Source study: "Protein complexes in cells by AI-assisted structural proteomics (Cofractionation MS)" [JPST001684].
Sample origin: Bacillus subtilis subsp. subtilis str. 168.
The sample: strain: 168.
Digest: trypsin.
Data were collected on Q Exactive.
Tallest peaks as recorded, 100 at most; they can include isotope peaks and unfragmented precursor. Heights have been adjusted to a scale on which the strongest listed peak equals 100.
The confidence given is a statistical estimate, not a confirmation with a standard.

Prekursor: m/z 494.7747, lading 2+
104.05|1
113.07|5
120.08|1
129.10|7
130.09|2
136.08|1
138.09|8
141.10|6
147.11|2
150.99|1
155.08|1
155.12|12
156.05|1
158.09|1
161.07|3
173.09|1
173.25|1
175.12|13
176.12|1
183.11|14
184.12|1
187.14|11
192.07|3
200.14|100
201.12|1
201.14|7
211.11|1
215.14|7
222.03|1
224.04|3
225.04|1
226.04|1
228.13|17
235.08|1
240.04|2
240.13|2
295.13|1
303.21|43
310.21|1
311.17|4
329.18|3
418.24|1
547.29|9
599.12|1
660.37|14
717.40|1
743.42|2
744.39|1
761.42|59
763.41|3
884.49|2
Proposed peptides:
* NITIEDKR	99%
Modified residues: none
Chemical formula: C41H73N13O15
Monoisotopic mass: 987.5349 Da
Mass error: -0.1 ppm
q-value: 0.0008
Organism: Bacillus subtilis
Termini: one end was not made by the enzyme
Residues the ladder does not order: N1-I2
Ions assigned:
- y1-NH3+, 158.09
- y1+, 175.12
- y1+ M+1, 176.12
- IT-CO internal, 187.14
- a2+, 200.14
- a2+ M+1, 201.14
- b2-NH3+, 211.11
- IT internal, 215.14
- b2+, 228.13
- y2+, 303.21
- b3-H2O+, 311.17
- b3+, 329.18
- y3+, 418.24
- y4+, 547.29
- y5+, 660.37
- y6-NH3+, 744.39
- y6+, 761.42